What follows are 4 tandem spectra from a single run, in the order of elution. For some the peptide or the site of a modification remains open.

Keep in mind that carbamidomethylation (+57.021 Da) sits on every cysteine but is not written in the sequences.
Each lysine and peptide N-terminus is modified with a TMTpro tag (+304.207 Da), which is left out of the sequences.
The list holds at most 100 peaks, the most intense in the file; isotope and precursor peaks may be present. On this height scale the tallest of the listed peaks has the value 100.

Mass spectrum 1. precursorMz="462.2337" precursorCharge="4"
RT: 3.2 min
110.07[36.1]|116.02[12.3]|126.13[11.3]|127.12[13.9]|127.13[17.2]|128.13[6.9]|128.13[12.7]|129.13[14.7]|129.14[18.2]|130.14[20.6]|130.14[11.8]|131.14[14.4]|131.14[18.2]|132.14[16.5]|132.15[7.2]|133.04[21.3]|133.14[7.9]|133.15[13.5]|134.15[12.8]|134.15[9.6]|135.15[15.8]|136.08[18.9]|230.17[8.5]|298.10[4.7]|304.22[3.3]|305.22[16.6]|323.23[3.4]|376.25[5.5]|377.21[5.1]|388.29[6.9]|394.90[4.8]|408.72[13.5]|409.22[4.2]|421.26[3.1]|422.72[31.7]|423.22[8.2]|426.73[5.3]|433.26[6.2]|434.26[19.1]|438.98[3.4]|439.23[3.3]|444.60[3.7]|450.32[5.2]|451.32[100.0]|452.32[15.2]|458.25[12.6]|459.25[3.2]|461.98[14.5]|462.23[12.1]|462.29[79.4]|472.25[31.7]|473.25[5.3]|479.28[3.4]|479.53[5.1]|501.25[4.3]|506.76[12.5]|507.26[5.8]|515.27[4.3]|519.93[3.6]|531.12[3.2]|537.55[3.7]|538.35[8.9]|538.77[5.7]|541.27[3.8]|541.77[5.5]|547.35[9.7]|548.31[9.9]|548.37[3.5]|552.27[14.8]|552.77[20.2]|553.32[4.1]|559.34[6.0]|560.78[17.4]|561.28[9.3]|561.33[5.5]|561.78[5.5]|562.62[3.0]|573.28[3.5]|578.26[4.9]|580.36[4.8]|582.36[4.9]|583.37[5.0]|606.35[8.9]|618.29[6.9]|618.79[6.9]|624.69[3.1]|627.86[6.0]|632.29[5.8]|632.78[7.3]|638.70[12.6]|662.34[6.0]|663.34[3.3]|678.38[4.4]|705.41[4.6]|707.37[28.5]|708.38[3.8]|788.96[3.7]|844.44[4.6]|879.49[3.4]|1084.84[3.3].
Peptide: ELCHVCCMK isolated at M+1 - 99%
Mods: only the fixed ones
Theoretical neutral mass: 1843.9062 Da
Protein: Disintegrin and metalloproteinase domain-containing protein 10 (ADAM10, O14672)
Taxon: Homo sapiens
Order not shown by the fragments: none
Annotated peaks: 110.07 = imm. H; 126.13 = tag reporter; 127.12 = tag reporter; 127.13 = tag reporter; 128.13 = tag reporter; 128.13 = tag reporter; 129.13 = tag reporter; 129.14 = tag reporter; 130.14 = tag reporter; 130.14 = tag reporter; 131.14 = tag reporter; 131.14 = tag reporter; 132.14 = tag reporter; 132.15 = tag reporter; 133.04 = imm. C(cam); 133.14 = tag reporter; 133.15 = tag reporter; 134.15 = tag reporter; 134.15 = tag reporter; 135.15 = tag reporter; 305.22 = tag ion; 422.72 = b(4)++; 423.22 = b(4)++ isotope; 434.26 = b(1); 451.32 = y(1); 452.32 = y(1) isotope; 472.25 = b(5)++; 501.25 = y(5)++; 547.35 = b(2); 552.27 = b(6)++; 552.77 = b(6)++ isotope; 582.36 = y(2); 583.37 = y(2) isotope; 632.29 = b(7)++; 632.78 = b(7)++ isotope; 707.37 = b(3); 708.38 = b(3) isotope; 844.44 = b(4)

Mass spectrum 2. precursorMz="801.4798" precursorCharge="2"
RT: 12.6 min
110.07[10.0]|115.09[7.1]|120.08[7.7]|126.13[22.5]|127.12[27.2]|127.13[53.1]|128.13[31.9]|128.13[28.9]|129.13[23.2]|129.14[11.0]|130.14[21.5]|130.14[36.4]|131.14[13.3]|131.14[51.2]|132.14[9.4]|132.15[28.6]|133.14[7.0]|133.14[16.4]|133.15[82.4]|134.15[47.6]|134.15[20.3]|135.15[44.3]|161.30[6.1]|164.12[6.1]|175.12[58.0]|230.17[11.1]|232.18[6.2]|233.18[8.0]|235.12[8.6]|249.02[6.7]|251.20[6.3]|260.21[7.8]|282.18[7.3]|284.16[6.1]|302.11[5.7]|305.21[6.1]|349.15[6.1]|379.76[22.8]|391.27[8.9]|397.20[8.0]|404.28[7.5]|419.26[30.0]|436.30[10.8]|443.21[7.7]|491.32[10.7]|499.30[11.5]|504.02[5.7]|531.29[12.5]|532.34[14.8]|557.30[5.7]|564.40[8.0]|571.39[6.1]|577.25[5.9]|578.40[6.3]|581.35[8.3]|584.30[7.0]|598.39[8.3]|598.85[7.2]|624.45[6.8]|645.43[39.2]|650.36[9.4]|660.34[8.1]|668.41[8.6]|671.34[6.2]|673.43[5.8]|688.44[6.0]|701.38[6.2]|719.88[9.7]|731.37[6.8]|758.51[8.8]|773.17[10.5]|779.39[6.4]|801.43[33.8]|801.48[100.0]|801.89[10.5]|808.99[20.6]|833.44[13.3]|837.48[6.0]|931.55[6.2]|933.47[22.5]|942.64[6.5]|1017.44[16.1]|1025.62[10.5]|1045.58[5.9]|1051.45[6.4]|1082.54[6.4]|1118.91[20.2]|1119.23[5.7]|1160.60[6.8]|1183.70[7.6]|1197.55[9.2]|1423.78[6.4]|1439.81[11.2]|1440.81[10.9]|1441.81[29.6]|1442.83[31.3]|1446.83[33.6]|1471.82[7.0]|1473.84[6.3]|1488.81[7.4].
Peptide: NIIIIAEGAIDR - 99%
Mods: only the fixed ones
Theoretical neutral mass: 1600.9473 Da
Precursor error: -1.4 ppm
Protein: ATP-dependent 6-phosphofructokinase, liver type (PFKL, P17858)
Taxon: Homo sapiens
Order not shown by the fragments: G8-D11
Annotated peaks: 126.13 = tag reporter; 127.12 = tag reporter; 127.13 = tag reporter; 128.13 = tag reporter; 128.13 = tag reporter; 129.13 = tag reporter; 129.14 = tag reporter; 130.14 = tag reporter; 130.14 = tag reporter; 131.14 = tag reporter; 131.14 = tag reporter; 132.14 = tag reporter; 132.15 = tag reporter; 133.14 = tag reporter; 133.14 = tag reporter; 133.15 = tag reporter; 134.15 = tag reporter; 134.15 = tag reporter; 135.15 = tag reporter; 175.12 = y(1); 305.21 = tag ion; 391.27 = a(1); 419.26 = b(1); 531.29 = y(5); 532.34 = b(2); 645.43 = b(3); 660.34 = y(6); 731.37 = y(7); 758.51 = b(4); 801.48 = prec++; 942.64 = b(6); 1183.70 = y(11)

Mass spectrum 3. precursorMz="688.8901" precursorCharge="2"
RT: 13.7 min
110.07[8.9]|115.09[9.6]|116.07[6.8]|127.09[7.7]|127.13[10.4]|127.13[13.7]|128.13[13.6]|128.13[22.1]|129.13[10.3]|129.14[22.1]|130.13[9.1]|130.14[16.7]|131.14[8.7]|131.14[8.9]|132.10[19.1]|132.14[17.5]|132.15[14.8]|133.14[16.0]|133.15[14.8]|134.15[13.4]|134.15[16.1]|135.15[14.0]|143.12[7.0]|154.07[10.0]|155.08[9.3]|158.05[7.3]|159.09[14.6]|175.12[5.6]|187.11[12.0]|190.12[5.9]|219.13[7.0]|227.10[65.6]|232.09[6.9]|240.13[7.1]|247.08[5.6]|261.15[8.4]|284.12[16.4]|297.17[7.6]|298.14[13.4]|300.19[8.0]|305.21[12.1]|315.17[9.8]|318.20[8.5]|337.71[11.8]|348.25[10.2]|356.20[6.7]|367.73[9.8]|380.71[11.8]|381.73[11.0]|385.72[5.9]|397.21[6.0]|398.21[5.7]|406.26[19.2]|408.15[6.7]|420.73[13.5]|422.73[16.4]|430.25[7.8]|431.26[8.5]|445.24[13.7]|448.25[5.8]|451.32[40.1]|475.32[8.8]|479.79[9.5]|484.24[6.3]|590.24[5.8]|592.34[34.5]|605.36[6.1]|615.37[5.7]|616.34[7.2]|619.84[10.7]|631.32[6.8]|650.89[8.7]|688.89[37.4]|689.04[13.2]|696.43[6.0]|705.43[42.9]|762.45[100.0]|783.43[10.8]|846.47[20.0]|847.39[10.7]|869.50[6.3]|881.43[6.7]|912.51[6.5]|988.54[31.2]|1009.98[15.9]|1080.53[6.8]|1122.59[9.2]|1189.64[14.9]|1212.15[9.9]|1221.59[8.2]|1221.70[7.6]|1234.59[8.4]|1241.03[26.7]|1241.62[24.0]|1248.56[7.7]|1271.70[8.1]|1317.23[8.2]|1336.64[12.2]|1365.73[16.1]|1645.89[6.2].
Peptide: TWLGPEAVSL - 99%
Mods: only the fixed ones
Theoretical neutral mass: 1375.7672 Da
Precursor error: -1.1 ppm
Protein: Motile sperm domain-containing protein 2 (MOSPD2, Q8NHP6)
Taxon: Homo sapiens
Order not shown by the fragments: P5-E6, S9-L10
Annotated peaks: 127.13 = tag reporter; 127.13 = tag reporter; 128.13 = tag reporter; 128.13 = tag reporter; 129.13 = tag reporter; 129.14 = tag reporter; 130.13 = tag reporter; 130.14 = tag reporter; 131.14 = tag reporter; 131.14 = tag reporter; 132.14 = tag reporter; 132.15 = tag reporter; 133.14 = tag reporter; 133.15 = tag reporter; 134.15 = tag reporter; 134.15 = tag reporter; 135.15 = tag reporter; 159.09 = imm. W; 219.13 = y(2); 284.12 = internal GPE; 298.14 = internal PEA; 300.19 = y(3)-H2O; 305.21 = tag ion; 318.20 = y(3); 397.21 = internal LGPE; 406.26 = b(1); 484.24 = internal PEAVS; 592.34 = b(2); 688.89 = prec++; 705.43 = b(3); 762.45 = b(4); 988.54 = b(6)

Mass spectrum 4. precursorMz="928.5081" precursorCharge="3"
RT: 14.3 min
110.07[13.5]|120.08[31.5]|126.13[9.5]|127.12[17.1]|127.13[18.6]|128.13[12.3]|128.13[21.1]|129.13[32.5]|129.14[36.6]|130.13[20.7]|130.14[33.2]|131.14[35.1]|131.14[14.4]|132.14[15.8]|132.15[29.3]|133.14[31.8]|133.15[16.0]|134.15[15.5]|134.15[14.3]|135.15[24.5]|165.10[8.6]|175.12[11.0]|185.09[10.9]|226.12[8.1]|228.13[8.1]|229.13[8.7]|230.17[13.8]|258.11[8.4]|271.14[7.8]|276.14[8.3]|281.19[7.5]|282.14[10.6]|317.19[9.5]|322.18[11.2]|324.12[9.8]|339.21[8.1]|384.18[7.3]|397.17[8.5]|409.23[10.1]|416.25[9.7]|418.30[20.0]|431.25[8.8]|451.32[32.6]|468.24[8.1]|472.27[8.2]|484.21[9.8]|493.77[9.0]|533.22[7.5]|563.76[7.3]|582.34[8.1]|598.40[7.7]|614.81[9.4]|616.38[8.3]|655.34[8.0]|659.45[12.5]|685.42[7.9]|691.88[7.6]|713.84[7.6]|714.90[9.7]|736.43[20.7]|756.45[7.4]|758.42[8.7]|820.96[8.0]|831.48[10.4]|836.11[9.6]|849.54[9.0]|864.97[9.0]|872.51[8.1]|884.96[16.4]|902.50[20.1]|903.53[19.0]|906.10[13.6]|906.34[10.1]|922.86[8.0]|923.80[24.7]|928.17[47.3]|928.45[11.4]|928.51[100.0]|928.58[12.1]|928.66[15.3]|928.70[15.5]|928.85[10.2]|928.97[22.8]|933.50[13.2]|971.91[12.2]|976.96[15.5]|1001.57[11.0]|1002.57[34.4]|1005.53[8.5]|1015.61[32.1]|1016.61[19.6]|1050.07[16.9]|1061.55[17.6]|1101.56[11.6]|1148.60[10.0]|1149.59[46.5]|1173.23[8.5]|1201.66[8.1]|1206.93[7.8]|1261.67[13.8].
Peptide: IIQN[+0.9840]GAIFQETLSGAESTSLVAAR isolated at M+2 - 60%; or another sequence or form - 40%
Annotated peaks: 120.08 = imm. F; 126.13 = tag reporter; 127.12 = tag reporter; 127.13 = tag reporter; 128.13 = tag reporter; 128.13 = tag reporter; 129.13 = tag reporter; 129.14 = tag reporter; 130.13 = tag reporter; 130.14 = tag reporter; 131.14 = tag reporter; 131.14 = tag reporter; 132.14 = tag reporter; 132.15 = tag reporter; 133.14 = tag reporter; 133.15 = tag reporter; 134.15 = tag reporter; 134.15 = tag reporter; 135.15 = tag reporter; 175.12 = y(1); 229.13 = y(2)-NH3; 317.19 = y(3); 418.30 = b(1); 493.77 = y(10)-H2O++; 616.38 = y(6); 659.45 = b(3); 756.45 = b(4)-H2O; 831.48 = b(5); 933.50 = y(9); 1015.61 = b(7); 1016.61 = b(7) isotope; 1061.55 = y(11); 1148.60 = y(12); 1261.67 = y(13)

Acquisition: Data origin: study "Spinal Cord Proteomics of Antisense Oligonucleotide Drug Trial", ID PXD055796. Species of origin: Homo sapiens. The sample: run type: fraction series; material: spinal cord tissue; extract: high-pH reversed-phase peptide fraction; fraction: 87. The proteins had been digested by trypsin. Data were collected with HCD fragmentation on Orbitrap Astral.